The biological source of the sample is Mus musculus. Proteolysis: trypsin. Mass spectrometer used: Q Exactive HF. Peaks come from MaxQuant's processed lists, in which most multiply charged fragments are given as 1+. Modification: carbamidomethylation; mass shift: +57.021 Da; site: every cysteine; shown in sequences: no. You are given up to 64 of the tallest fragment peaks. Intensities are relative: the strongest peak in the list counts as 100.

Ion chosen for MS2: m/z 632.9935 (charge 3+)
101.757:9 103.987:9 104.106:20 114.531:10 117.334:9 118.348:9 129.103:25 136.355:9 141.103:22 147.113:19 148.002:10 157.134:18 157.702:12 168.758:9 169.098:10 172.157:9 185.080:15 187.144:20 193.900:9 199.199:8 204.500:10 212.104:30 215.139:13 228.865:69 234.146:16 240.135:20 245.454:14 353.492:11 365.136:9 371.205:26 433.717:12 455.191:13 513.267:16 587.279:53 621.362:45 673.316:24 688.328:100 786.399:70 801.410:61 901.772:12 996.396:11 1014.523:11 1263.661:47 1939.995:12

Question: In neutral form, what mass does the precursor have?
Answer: Taking the proton mass 1.00728 off the m/z and then multiplying by 3 gives 1895.959 Da.

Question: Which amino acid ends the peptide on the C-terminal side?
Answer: Residue: lysine (K).

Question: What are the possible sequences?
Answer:
- DSDNKLLPAAALTSEHSK [near certain, 99%]

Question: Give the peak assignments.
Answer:
- 129.103: y1-H2O
- 141.103: int(PA-CO)
- 147.113: y1
- 169.098: int(PA)
- 187.144: int(LT-CO)
- 215.139: int(LT)
- 234.146: y2
- 240.135: int(PAA)
- 371.205: y3
- 433.717: b8-NH3++
- 455.191: int(TSEH)
- 513.267: b10++
- 587.279: y5
- 673.316: b6
- 688.328: y6
- 786.399: b7
- 801.410: y7
- 1014.523: y10

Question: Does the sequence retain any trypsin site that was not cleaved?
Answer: Yes, 1; the enzyme did not cut after K5.

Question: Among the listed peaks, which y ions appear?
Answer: y1, y2, y3, y5, y6, y7 and y10.

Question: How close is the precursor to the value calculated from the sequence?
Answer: The error is -0.1 ppm relative to the theoretical m/z of 632.9936.